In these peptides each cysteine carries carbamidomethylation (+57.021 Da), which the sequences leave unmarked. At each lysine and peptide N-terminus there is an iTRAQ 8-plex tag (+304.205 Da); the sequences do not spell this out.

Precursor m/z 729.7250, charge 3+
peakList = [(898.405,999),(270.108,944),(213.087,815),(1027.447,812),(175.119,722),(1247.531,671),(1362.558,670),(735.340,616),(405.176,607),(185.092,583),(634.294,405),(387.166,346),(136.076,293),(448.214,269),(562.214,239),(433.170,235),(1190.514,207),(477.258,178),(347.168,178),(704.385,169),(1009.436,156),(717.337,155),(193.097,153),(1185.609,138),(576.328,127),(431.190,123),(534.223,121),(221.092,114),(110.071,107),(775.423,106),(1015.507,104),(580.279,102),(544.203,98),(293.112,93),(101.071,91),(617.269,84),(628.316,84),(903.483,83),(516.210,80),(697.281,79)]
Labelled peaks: [(175.119, "y1 +R"), (580.279, "y5"), (717.337, "y6 +H"), (1015.507, "y9 +GQL"), (1185.609, "y11 +GL"), (477.258, "b2 +GD"), (576.328, "b3 +V"), (704.385, "b4 +Q"), (775.423, "b5 +A"), (903.483, "b6 +Q"), (101.071, "Q immonium"), (110.071, "H immonium"), (136.076, "Y immonium")]
First choice: GDVQAQVGLGQLHYQGGR
Match probability: 0.99
Modified residues: only the fixed ones
Chemical formula: C87[13C]7H151N30[15N]O29
Precursor mass error: +1.5 ppm
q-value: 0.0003
Source protein: Protein sel-1-like protein (C7M84_014820, A0A3R7LZ15)
Position in protein: 274-291
Taxon: Penaeus vannamei
Precursor neutral mass: 2186.153 Da
Order taken from the database: G1-D2, G8-L9, G10-L12, Y14-G17

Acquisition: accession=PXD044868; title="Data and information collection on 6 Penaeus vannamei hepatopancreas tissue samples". Sampled organism(s): Penaeus vannamei. Sample conditions: material: hepatopancreas; treatment: white spot syndrome virus infection; time: 12 h post infection. The proteins underwent trypsin digestion. The measurements were made on Q Exactive HF.